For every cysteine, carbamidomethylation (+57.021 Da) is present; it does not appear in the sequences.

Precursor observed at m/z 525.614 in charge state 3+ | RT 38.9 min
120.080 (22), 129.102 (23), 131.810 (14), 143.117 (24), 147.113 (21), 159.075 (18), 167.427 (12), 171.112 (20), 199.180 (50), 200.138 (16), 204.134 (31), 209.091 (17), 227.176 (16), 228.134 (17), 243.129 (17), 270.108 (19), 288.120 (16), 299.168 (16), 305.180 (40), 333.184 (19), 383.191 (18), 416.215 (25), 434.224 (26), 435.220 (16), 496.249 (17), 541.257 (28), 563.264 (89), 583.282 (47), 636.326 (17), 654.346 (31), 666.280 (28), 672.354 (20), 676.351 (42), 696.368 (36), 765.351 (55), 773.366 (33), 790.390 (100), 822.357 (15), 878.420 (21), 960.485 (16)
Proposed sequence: ILGTETGINLEETGK (99%)
Chemical formula: C67H115N17O26
Monoisotopic mass: 1573.8199 Da
Backbone bonds with an ion: 10 of 14
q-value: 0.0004
Protein's organism: Caenorhabditis elegans
Precursor neutral mass: 1573.820 Da
Order not shown by the fragments: G3-T6
Peak labels: 147.113 -> y1, 204.134 -> y2, 305.180 -> y3, 434.224 -> y4, 563.264 -> y5, 676.351 -> y6, 790.390 -> y7, 960.485 -> y9, 227.176 -> b2, 672.354 -> b7, 129.102 -> y1-H2O, 416.215 -> y4-H2O, 773.366 -> y7-NH3, 654.346 -> b7-H2O, 199.180 -> a2, 143.117 -> internal LG-CO, 159.075 -> internal GT, 171.112 -> internal LG, 200.138 -> internal IN-CO, 228.134 -> internal IN, 270.108 -> internal GTE-H2O, 288.120 -> internal GTE

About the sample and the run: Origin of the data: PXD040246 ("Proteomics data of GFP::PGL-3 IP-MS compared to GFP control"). Sample from Caenorhabditis elegans. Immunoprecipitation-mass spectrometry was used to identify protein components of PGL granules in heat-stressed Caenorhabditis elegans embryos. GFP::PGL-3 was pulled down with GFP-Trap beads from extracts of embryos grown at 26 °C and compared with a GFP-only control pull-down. Recorded for this sample: material: embryos; treatment: heat stress (26 °C); extract: GFP-Trap immunoprecipitation. The protease here was trypsin. Spectra were recorded on Orbitrap Exploris 480 using HCD fragmentation.